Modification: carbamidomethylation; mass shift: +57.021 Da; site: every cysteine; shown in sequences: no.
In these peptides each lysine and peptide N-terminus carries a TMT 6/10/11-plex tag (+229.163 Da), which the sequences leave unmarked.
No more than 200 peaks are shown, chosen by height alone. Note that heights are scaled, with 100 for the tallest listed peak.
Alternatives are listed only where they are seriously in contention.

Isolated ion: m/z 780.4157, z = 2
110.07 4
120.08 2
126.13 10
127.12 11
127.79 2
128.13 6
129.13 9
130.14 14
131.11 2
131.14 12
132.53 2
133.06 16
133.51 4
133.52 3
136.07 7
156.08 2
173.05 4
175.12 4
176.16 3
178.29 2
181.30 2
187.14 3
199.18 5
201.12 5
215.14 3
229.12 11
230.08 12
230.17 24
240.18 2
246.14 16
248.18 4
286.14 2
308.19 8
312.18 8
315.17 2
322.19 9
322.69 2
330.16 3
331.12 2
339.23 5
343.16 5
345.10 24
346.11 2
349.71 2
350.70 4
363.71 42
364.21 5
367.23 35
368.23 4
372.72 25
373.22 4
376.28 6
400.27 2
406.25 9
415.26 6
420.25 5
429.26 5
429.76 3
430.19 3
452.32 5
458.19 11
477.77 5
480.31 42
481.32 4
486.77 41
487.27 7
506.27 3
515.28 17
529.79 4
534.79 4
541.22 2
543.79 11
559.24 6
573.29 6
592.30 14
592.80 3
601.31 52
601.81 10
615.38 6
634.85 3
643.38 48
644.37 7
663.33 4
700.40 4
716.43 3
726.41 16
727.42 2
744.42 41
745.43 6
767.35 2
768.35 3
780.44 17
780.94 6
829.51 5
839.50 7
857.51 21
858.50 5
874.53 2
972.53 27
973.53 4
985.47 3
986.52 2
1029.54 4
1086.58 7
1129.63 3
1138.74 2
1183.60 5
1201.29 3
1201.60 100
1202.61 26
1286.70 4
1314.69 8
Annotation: 133.06: y1+ +N | 246.14: y2+ +I | 367.23: b1+ +H | 480.31: b2+ +L | 643.38: b3+ +Y | 744.42: b4+ +T | 857.51: b5+ +L | 972.53: b6+ +D | 486.77: b6++ | 515.28: b7++ +G | 1086.58: b8+ +G | 543.79: b8++ | 1201.60: b9+ +D | 601.31: b9++ | 1314.69: b10+ +I | 229.12: y2-NH3+ | 726.41: b4-H2O+ | 839.50: b5-H2O+ | 477.77: b6-H2O++ | 506.27: b7-H2O++ | 534.79: b8-H2O++ | 1183.60: b9-H2O+ | 592.30: b9-H2O++ | 339.23: a1+ | 452.32: a2+ | 615.38: a3+ | 716.43: a4+ | 829.51: a5+ | 1286.70: a10+ | 173.05: DG internal | 187.14: TL-CO internal | 215.14: TL internal | 230.08: DGG internal | 286.14: LDG internal | 330.16: TLD internal | 343.16: LDGG internal | 345.10: DGGD internal | 110.07: imm H | 136.07: imm Y | 230.17: intact tag | 126.13: reporter ion | 127.12: reporter ion | 128.13: reporter ion | 129.13: reporter ion | 130.14: reporter ion | 131.14: reporter ion | 346.11: DGGD internal isotope | 368.23: b1+ isotope | 481.32: b2+ isotope | 487.27: b6++ isotope | 592.80: b9-H2O++ isotope | 601.81: b9++ isotope | 644.37: b3+ isotope | 727.42: b4-H2O+ isotope | 745.43: b4+ isotope | 973.53: b6+ isotope | 1202.61: b9+ isotope
Potential peptides:
- HLYTLDGGDIIN (confidence 0.99)
PTMs: only the fixed ones; Elemental formula: C67[13C]4H111N16[15N]O22; Theoretical neutral mass: 1558.8194 Da; Mass error: -1.6 ppm; Cleavages seen: 11 of 11; Protein match: Small ribosomal subunit protein RACK1 (RACK1, P63244); Protein positions: 226-237; Measured neutral mass: 1558.817 Da; Cleavage: one end was not made by the enzyme; Order not shown by the fragments: none

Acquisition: The study covers Homo sapiens and Mus musculus. Conditions of this sample: method: TMT isobaric labelling, high pH reversed-phase fractionation, nanoLC-MS/MS DDA; fraction: fraction 10. The protease used was trypsin. The fragments were produced by HCD.